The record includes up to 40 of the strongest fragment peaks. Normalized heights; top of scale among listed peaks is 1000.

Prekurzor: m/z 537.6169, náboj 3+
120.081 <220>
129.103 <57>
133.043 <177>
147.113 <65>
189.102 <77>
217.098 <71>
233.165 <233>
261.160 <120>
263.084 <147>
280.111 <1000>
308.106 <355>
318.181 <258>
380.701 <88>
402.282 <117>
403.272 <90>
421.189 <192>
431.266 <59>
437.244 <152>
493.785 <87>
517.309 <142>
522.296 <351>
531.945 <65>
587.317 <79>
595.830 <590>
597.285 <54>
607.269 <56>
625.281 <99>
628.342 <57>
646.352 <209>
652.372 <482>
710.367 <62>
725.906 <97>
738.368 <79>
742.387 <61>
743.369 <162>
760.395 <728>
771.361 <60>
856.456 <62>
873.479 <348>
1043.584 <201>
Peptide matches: {"C(+57.02)FLFGLLNEDRVK": 0.99}
Mods: carbamidomethylation on C1; Formula: C73H115N19O20S; Backbone bonds with an ion: 11 of 12; Observed mass: 1609.829 Da
Annotation: y1 = 147.113, y3 = 402.282, y4 = 517.309, y5 = 646.352, y6 = 760.395, y6²⁺ = 380.701, y7 = 873.479, y7²⁺ = 437.244, y8²⁺ = 493.785, y9 = 1043.584, y9²⁺ = 522.296, y10²⁺ = 595.830, y11²⁺ = 652.372, y12²⁺ = 725.906, b2 = 308.106, b3 = 421.189, b5 = 625.281, b6 = 738.368, y1-H2O = 129.103, y5-H2O = 628.342, y6-H2O = 742.387, y6-NH3 = 743.369, y7-NH3 = 856.456, y10-NH3²⁺ = 587.317, b5-H2O = 607.269, a1 = 133.043, a2 = 280.111, a5 = 597.285, a6 = 710.367, prec-NH3³⁺ = 531.945, FL-CO internal = 233.165, FL internal = 261.160, LFG internal = 318.181, LFGL internal = 431.266, imm. F = 120.081

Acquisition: The sample: run type: standard. Which fragmentation method? HCD. Sample: chemically synthesised peptides.